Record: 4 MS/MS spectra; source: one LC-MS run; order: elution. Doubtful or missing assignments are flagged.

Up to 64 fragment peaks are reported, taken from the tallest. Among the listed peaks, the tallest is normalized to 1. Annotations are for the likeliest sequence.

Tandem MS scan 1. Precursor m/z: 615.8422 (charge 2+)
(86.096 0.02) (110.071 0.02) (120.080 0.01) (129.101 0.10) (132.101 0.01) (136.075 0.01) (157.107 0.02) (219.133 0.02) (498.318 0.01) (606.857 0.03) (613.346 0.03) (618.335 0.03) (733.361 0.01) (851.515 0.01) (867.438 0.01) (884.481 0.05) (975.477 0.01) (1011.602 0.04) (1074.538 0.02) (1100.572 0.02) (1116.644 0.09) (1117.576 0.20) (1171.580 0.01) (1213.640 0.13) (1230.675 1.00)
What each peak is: 132.101 y1, 618.335 y5, 733.361 y6, 975.477 y8, 1074.538 y9, 498.318 b4, 613.346 b5, 884.481 b7, 867.438 b7-NH3, 606.857 prec-H2O++, 1230.675 prec, 86.096 imm L/I
Top candidate: RVIEDRDSQL
Confidence in the match: fairly high
Modified residues: none
Formula: C50H87N17O19
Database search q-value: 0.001
Taxon: Homo sapiens

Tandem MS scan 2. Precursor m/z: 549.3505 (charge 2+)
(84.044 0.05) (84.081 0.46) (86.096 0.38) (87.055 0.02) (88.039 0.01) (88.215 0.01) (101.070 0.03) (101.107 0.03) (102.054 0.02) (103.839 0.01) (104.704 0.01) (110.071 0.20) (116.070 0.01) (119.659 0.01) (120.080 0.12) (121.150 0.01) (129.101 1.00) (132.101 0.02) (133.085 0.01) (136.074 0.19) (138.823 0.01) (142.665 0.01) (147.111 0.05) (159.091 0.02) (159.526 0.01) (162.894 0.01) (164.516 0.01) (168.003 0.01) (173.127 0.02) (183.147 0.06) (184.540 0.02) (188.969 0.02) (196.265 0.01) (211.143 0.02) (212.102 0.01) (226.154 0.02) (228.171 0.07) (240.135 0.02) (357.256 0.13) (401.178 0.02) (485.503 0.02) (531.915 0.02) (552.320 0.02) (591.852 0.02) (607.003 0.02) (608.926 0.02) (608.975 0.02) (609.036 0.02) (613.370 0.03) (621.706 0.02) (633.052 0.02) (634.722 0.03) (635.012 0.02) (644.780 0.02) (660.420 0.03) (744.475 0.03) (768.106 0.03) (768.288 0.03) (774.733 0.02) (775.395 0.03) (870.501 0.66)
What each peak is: 147.111 y1, 357.256 y3, 870.501 y8, 228.171 b2, 613.370 b6, 129.101 y1-H2O, 226.154 y2-H2O, 211.143 b2-NH3, 101.107 a1, 401.178 internal-SGQQ, 84.044 imm Q-NH3, 84.081 imm K-NH3, 86.096 imm L/I, 101.070 imm Q
Top candidate: KVISGQQLPK
Confidence in the match: low

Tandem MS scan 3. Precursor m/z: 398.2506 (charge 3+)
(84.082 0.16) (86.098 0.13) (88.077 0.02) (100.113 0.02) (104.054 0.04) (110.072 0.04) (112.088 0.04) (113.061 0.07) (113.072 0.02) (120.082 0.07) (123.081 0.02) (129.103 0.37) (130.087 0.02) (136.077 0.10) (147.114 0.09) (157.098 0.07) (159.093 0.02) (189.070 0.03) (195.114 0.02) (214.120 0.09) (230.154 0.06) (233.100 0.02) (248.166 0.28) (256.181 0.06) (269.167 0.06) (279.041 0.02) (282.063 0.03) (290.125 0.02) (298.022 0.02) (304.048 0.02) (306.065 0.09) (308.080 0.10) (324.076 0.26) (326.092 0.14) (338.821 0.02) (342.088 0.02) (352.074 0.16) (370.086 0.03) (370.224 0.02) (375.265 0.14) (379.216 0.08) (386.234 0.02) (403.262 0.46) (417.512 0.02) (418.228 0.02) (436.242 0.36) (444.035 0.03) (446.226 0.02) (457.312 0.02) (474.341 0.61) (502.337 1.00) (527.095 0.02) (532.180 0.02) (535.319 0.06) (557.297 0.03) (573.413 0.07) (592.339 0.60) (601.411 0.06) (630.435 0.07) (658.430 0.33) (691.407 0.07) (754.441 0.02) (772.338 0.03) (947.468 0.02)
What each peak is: 147.114 y1, 502.337 y4, 601.411 y5, 658.430 y6, 535.319 b4, 592.339 b5, 691.407 b6, 129.103 y1-H2O, 130.087 y1-NH3, 84.082 imm K-NH3, 86.098 imm L/I, 110.072 imm H, 112.088 imm R-NH3
Top candidate: QRLHGVELLK
Confidence in the match: low

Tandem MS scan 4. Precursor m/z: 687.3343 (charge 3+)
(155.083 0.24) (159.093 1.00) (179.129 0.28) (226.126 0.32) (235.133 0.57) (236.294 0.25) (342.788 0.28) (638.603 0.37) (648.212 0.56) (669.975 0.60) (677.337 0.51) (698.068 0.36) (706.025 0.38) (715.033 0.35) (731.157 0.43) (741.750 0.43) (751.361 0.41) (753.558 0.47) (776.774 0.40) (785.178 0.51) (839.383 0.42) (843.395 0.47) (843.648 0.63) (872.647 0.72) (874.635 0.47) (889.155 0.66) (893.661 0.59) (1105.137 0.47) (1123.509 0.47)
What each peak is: -
Top candidate: not identified

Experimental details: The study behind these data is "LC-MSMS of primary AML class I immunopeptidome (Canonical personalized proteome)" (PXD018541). The specimen is from Homo sapiens. Sample details: material: leukemic blasts; clinical group: acute myeloid leukemia; extract: MHC class I peptides. A protease was not used on the sample before the peptides were measured. The mass spectrometer was Q Exactive HF.